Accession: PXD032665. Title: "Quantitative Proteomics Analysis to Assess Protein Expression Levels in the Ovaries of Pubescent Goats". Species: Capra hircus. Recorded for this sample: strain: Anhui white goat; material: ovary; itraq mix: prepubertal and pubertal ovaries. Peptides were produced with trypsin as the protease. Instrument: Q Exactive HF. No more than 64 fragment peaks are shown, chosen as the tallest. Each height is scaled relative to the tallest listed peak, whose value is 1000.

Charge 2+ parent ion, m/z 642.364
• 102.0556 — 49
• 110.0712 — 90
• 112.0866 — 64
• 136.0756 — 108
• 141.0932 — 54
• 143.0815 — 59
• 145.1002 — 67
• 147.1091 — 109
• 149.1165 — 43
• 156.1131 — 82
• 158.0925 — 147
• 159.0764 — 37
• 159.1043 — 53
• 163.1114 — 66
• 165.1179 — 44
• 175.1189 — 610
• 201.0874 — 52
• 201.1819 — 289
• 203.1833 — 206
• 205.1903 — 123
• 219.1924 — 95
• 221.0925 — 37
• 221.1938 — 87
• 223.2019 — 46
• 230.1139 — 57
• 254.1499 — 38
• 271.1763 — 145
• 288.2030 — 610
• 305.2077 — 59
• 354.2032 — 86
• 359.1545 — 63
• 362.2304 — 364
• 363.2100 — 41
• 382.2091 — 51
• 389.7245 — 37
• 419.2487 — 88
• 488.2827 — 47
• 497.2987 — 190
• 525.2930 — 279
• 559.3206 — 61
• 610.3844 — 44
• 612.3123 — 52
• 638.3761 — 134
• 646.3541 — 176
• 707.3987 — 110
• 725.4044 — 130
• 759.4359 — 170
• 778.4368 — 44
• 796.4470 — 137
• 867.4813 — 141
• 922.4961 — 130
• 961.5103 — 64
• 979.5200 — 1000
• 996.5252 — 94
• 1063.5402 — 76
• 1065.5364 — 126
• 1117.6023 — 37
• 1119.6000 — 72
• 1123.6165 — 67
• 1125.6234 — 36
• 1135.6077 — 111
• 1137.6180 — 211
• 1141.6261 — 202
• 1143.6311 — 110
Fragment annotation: [(175.1189, "y1"), (288.2030, "y2"), (488.2827, "y4"), (559.3206, "y5"), (646.3541, "y6"), (759.4359, "y7"), (922.4961, "y8"), (362.2304, "b1"), (525.2930, "b2"), (638.3761, "b3"), (725.4044, "b4"), (796.4470, "b5"), (867.4813, "b6"), (996.5252, "b7"), (158.0925, "y1-NH3"), (271.1763, "y2-NH3"), (707.3987, "b4-H2O"), (778.4368, "b5-H2O"), (497.2987, "a2"), (610.3844, "a3"), (143.0815, "internal AA"), (159.0764, "internal SA"), (201.0874, "internal AE"), (230.1139, "internal SAA"), (359.1545, "internal SAAE"), (102.0556, "E immonium"), (112.0866, "R-NH3 immonium"), (136.0756, "Y immonium")]
Proposed peptide: [iTRAQ8plex]-GYISAAELR, 0.99
PTMs: an iTRAQ 8-plex tag on the N-terminus
Formula: C50[13C]7H94N15[15N]O17
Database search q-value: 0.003
Precursor neutral mass: 1282.713 Da
Specificity: one end was not made by the enzyme
Residues whose order the peaks leave open: none